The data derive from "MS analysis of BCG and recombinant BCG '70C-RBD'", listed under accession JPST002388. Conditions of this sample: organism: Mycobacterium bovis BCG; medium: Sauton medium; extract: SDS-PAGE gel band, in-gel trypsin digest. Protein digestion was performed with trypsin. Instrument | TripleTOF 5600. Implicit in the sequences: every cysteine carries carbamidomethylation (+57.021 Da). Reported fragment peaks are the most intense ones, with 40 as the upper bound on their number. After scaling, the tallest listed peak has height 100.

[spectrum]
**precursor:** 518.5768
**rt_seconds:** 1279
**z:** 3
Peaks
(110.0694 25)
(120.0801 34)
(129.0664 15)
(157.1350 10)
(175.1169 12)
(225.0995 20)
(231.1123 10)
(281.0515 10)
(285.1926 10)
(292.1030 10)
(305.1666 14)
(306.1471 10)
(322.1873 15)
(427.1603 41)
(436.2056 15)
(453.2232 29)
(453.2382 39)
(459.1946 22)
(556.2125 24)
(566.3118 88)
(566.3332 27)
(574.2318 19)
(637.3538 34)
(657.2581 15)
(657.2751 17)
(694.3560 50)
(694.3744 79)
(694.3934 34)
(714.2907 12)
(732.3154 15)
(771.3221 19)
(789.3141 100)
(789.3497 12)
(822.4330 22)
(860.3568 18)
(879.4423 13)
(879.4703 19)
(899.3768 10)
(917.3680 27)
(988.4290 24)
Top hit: HSDSFTGGAGAIMFR, 99%
Molecular formula: C67H100N20O21S | Calculated mass: 1552.7093 Da | Error: -0.4 ppm | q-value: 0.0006 | Neutral mass: 1552.709 Da
Peak annotations: 110.0694 immonium H, 120.0801 immonium F, 129.0664 internal GA, 175.1169 y1, 225.0995 b2, 305.1666 y2-NH3, 306.1471 internal FTG, 322.1873 y2, 427.1603 b4, 436.2056 y3-NH3, 453.2232 y3, 459.1946 b10 2+, 556.2125 b5-H2O, 566.3118 y4, 574.2318 b5, 637.3538 y5, 657.2581 b6-H2O, 694.3744 y6, 714.2907 b7-H2O, 789.3141 b8, 822.4330 y8, 860.3568 b9, 879.4423 y9, 899.3768 b10-H2O, 917.3680 b10, 988.4290 b11